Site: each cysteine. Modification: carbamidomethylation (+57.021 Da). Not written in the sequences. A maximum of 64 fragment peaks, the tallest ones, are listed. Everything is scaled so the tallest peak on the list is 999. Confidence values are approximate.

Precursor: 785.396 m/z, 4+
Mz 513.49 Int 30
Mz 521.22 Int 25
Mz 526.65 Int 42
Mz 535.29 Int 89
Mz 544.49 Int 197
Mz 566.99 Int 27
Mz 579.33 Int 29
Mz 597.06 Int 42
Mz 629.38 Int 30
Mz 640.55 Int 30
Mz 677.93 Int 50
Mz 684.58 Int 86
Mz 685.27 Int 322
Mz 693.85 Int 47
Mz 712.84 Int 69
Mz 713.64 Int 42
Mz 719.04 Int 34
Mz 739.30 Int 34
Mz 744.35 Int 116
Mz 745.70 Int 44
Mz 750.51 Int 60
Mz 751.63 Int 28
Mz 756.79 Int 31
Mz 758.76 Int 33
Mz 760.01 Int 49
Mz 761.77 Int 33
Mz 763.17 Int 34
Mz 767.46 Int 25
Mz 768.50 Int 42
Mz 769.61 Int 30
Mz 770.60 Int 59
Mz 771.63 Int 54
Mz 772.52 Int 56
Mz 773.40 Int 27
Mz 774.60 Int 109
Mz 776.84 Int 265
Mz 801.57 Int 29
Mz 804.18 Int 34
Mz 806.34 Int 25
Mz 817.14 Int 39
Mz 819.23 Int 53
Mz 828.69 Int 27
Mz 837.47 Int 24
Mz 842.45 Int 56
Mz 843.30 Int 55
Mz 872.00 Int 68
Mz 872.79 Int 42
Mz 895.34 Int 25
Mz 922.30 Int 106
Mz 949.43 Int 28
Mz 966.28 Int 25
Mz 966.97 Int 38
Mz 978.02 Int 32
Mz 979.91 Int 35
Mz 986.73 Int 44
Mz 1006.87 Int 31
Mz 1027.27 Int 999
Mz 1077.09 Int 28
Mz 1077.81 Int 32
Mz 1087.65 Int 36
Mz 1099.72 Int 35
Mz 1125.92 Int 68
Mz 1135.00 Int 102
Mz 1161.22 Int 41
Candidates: none found
Neutral mass: 3137.555 Da

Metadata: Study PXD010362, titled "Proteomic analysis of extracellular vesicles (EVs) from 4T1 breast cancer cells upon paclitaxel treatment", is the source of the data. The sample comes from Mus musculus. Sample details: strain: 4T1; material: extracellular vesicles; treatment: vehicle (cremophor); time: 72 h; medium: EV-depleted medium with 5% FBS. Source instrument: LTQ Orbitrap Elite. Expect fragment mass errors of up to 0.5 m/z.